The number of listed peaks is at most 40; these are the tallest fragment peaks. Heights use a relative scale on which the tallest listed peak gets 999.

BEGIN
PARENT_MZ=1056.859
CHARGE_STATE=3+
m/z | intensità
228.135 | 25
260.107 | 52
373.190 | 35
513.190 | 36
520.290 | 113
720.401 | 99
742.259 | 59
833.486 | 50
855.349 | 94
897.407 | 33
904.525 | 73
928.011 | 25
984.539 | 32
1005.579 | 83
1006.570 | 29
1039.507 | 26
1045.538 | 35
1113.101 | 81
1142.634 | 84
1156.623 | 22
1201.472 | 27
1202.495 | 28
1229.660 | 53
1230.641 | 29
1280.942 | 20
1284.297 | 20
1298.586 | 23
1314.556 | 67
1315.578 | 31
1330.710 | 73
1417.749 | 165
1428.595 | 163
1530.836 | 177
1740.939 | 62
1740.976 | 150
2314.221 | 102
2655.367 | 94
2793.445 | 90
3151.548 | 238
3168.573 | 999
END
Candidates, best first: {"SC[Carbamidomethyl]QHNDISC[Carbamidomethyl]VLNPILSTSHTAISLPTFR": "99%"}
Modified residues: carbamidomethylation on C2 and carbamidomethylation on C9
Molecular formula: C135H218N40O44S2
Explained intensity: 79%
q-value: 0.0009
Assigned peaks: 520.290 -> y4; 720.401 -> y6 +SL; 833.486 -> y7 +I; 904.525 -> y8 +A; 1005.579 -> y9 +T; 1142.634 -> y10 +H; 1229.660 -> y11 +S; 1330.710 -> y12 +T; 1417.749 -> y13 +S; 1530.836 -> y14 +L; 1740.976 -> y16 +PI; 928.011 -> y17++ +N; 984.539 -> y18++ +L; 2314.221 -> y21 +SC[Carbamidomethyl]V; 2793.445 -> y25; 513.190 -> b4; 742.259 -> b6 +ND; 855.349 -> b7 +I; 1201.472 -> b10 +SC[Carbamidomethyl]V; 1314.556 -> b11 +L; 1428.595 -> b12 +N; 3168.573 -> p; 228.135 -> int. LN; 260.107 -> int. C[Carbamidomethyl]V; 373.190 -> int. C[Carbamidomethyl]VL

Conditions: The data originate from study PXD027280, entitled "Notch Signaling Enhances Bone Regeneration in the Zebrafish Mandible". Sample origin: Danio rerio. Conditions of this sample: material: regenerating mandible tissue. Proteins were digested with trypsin. Measured on Q Exactive HF. Fragment m/z values are singly charged equivalents where a charge could be assigned, and as recorded otherwise.